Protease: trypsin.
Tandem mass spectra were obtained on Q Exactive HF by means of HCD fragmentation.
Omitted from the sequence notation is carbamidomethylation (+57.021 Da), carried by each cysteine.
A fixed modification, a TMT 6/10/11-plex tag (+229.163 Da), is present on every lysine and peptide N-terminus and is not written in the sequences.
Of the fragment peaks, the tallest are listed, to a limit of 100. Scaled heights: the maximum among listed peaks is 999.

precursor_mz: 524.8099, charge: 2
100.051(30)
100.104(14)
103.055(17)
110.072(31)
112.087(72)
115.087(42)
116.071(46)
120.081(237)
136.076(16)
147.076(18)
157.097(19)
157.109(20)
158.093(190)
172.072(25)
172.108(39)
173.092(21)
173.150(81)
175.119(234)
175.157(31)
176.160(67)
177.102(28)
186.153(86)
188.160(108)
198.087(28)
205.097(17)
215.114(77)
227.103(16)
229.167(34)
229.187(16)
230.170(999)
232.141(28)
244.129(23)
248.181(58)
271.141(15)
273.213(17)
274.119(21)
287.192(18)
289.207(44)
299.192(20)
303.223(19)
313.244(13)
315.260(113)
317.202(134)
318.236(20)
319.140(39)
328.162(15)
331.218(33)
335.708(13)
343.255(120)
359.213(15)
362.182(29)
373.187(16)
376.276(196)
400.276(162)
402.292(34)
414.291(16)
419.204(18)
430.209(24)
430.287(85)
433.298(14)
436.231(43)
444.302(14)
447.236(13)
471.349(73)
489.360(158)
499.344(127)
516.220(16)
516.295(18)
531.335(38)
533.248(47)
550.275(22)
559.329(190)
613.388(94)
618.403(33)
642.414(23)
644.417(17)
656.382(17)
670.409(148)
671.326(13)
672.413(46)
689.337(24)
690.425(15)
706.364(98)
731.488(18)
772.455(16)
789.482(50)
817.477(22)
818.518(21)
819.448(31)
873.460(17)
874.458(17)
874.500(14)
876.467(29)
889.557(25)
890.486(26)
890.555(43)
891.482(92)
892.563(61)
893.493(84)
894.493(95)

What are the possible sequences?
LGVNGFGR 99%

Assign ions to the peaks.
{"175.119": "y1+ +R", "232.141": "y2+ +G", "436.231": "y4+ +GF", "550.275": "y5+ +N", "706.364": "y7+ +GV", "343.255": "b1+ +L", "400.276": "b2+ +G", "499.344": "b3+ +V", "613.388": "b4+ +N", "670.409": "b5+ +G", "817.477": "b6+ +F", "874.500": "b7+ +G", "157.109": "y1-H2O+", "158.093": "y1-NH3+", "215.114": "y2-NH3+", "362.182": "y3-NH3+", "419.204": "y4-NH3+", "533.248": "y5-NH3+", "689.337": "y7-NH3+", "315.260": "a1+", "471.349": "a3+", "642.414": "a5+", "789.482": "a6+", "516.295": "p-NH3++", "271.141": "int(GVN)", "319.140": "int(NGF)", "328.162": "int(GVNG)", "112.087": "Imm-R-NH3", "120.081": "Imm-F", "230.170": "whole tag"}